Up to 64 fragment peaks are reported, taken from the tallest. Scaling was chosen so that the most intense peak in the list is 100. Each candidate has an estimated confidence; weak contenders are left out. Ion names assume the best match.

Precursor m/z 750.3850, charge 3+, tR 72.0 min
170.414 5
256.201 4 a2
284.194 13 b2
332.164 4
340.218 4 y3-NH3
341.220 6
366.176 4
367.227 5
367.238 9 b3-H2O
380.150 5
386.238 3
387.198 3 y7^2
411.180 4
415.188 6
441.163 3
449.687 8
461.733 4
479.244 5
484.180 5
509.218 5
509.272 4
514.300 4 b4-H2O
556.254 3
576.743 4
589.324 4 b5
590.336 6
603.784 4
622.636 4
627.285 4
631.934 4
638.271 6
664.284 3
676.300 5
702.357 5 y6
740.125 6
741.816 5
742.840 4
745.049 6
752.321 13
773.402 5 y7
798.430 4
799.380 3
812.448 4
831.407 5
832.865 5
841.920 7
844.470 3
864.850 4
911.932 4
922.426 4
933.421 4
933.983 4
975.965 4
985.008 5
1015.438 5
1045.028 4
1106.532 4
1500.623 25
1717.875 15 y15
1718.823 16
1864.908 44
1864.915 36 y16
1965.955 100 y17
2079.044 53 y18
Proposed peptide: (+57.02)-IITFGPRPQDFFAC(+57.02)NAPIK
Assignment confidence: possible
Neutral mass: 2248.133 Da

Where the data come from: Digestion protease: trypsin.